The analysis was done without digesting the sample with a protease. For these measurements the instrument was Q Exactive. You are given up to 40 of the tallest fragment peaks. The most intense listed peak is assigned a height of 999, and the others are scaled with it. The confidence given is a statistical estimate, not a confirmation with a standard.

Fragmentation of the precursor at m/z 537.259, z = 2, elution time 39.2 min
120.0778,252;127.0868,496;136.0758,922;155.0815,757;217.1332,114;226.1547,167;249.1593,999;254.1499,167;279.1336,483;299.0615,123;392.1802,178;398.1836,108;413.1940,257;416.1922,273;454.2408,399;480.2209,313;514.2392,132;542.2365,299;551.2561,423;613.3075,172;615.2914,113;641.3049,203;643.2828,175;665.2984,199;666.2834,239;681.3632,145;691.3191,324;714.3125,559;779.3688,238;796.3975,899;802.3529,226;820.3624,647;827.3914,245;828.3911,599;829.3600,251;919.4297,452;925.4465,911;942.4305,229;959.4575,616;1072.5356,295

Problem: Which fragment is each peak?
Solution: a2 = 127.0868, imm Y = 136.0758, b2 = 155.0815, a3 = 226.1547, b3 = 254.1499, y2 = 279.1336, y3-H2O = 398.1836, int(FQH) = 413.1940, y3 = 416.1922, int(EFQH) = 542.2365, y5 = 691.3191, y6-H2O = 802.3529, y6 = 820.3624, y7 = 919.4297

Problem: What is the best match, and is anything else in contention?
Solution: GPVEFQHPY (99%)
Likely also present: IYDVQHANL, 2+, precursor 536.78. Ions: b3 = 392.1802, y4 = 454.2408, y6 = 681.3632, y7 = 796.3975, y8 = 959.4575